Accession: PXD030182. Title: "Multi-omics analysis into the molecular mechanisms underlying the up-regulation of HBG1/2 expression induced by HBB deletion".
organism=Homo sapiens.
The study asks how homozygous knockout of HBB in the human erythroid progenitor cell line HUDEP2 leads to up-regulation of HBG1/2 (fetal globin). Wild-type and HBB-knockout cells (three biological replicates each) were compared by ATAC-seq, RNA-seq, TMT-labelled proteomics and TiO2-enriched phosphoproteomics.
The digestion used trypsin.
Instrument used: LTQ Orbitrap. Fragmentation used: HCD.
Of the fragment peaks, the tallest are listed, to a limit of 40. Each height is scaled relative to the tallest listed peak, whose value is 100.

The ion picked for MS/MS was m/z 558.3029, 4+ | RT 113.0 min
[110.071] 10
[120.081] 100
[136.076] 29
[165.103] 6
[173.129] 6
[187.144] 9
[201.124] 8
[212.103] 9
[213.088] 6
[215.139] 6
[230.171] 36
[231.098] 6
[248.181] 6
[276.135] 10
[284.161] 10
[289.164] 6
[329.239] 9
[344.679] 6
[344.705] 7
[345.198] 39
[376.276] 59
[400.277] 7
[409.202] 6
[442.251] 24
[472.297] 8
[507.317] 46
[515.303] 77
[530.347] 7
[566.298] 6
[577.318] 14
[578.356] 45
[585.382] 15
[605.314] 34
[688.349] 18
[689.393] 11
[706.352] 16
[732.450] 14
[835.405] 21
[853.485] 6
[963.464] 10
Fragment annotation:
m/z 120.081: immonium F
m/z 136.076: immonium Y
m/z 173.129: int IS-CO
m/z 187.144: int TI-CO
m/z 201.124: int IS
m/z 213.088: int TE-H2O
m/z 215.139: int TI
m/z 230.171: whole tag
m/z 231.098: int TE
m/z 276.135: int FQ
m/z 345.198: b1
m/z 376.276: y1
m/z 442.251: b2
m/z 507.317: y2
m/z 577.318: a3
m/z 578.356: y3
m/z 605.314: b3
m/z 688.349: b4-H2O
m/z 689.393: y4-NH3
m/z 835.405: b5
m/z 853.485: y5
m/z 963.464: b6
Leading candidate: [TMT6plex]-DPYTEQTISLFQAMK[TMT6plex]
Confidence: secure, 99%
Also possible: none close
Monoisotopic mass: 2229.1757 Da
Precursor mass error: +3.0 ppm
Matched intensity: 71%
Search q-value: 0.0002
Source protein: Plectin (PLEC, Q15149)
Protein positions: 3910-3924
Observed mass: 2229.182 Da
Order not shown by the fragments: T4-E5, T7-L10, F11-Q12